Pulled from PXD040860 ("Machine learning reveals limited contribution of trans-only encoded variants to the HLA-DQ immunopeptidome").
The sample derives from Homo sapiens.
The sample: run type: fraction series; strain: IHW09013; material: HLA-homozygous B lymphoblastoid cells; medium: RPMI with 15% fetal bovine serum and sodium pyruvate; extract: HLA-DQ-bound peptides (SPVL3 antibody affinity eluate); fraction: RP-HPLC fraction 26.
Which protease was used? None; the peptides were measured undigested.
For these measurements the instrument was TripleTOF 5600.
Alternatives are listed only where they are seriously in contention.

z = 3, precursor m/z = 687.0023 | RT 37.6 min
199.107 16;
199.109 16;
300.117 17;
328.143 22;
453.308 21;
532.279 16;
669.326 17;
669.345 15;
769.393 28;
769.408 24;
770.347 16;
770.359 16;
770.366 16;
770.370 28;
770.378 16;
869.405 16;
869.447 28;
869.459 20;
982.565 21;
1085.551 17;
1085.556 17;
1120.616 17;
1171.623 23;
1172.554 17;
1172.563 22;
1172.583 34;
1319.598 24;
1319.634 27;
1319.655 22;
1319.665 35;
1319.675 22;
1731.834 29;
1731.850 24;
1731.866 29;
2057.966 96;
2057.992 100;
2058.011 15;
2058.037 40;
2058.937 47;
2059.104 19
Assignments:
* 1731.834 = y15+
* 869.447 = y7+
* 1319.634 = y11+
* 328.143 = b3+
* 1172.563 = y10+
* 982.565 = y8+
* 300.117 = internal-PSD
* 1172.554 = b11-H2O+
* 669.326 = y5+
* 1085.551 = y9+
* 869.405 = b8-H2O+
* 770.378 = y6+
* 199.107 = b2+
* 532.279 = y4+
Best candidate: TPEPSDIFSCIVTHEIDR 99%
Chemical formula: C89H139N23O31S; Calculated monoisotopic mass: 2057.9728 Da; Precursor mass error: +6.0 ppm; Share of listed intensity explained: 27%; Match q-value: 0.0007; From protein: HLA class II histocompatibility antigen, DM alpha chain (HLA-DMA, P28067); Neutral mass: 2057.985 Da; Order taken from the database: T1-P2, P4-I7, E15-R18